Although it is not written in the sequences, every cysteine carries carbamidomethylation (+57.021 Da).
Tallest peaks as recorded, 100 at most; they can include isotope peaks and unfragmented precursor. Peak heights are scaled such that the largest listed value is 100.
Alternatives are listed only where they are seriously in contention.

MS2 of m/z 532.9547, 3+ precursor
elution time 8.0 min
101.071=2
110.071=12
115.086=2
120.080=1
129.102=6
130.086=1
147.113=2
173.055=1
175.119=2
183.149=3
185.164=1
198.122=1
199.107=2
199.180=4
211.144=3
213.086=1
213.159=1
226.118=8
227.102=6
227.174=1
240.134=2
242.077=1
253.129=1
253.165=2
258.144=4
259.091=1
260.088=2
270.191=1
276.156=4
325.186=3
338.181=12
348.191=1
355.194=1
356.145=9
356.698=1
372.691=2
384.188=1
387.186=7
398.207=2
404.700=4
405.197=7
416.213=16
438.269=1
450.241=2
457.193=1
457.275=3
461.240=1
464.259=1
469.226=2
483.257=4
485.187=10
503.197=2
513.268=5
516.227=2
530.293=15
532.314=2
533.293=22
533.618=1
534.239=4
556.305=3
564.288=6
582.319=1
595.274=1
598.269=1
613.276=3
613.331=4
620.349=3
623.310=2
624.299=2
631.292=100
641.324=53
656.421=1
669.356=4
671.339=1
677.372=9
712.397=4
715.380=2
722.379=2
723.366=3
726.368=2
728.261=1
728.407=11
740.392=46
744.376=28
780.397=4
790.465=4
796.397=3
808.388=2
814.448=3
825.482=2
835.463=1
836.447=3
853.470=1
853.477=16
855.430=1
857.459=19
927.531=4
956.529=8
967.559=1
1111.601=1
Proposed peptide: KESAPQVLLPEEEK [very high]
Modifications: none; Theoretical neutral mass: 1595.8407 Da; Precursor mass error: +1.0 ppm; Share of listed intensity explained: 71%; Backbone bonds with an ion: 10 of 13; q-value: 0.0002
Peak labels: y1 (147.113); y2 (276.156); y3 (405.197); y5 (631.292); y6 (744.376); y6^2+ (372.691); y7 (857.459); y8 (956.529); b2 (258.144); b4 (416.213); b5 (513.268); b6 (641.324); b7 (740.392); b8 (853.477); y1-H2O (129.102); y1-NH3 (130.086); y3-H2O (387.186); y4-H2O (516.227); y5-H2O (613.276); y6-H2O (726.368); y10-H2O^2+ (582.319); b2-H2O (240.134); b4-H2O (398.207); b6-H2O (623.310); b6-NH3 (624.299); b7-H2O (722.379); b7-NH3 (723.366); b8-H2O (835.463); b8-NH3 (836.447); a6 (613.331); a7 (712.397); a8 (825.482); int LP-CO (183.149); int VL-CO (185.164); int PQ-CO (198.122); int PE-CO (199.107); int LL-CO (199.180); int LP (211.144); int VL (213.159); int PQ (226.118); int PE (227.102); int LL (227.174); int EE (259.091); int PQV (325.186); int PEE (356.145); int SAPQ (384.188); int PQVL (438.269); int LPEE (469.226); int PEEE (485.187); imm Q (101.071)
Probably co-isolated: DGSVKPSHLLNFQR, 3+, precursor 533.29. Ions: b2 (173.055); y1 (175.119); b3 (260.088); y4 (564.288); b7 (671.339); y5 (677.372); b8 (808.388); y9 (1111.601)

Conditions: The proteins had been digested by trypsin. Data were collected on Orbitrap Fusion Lumos.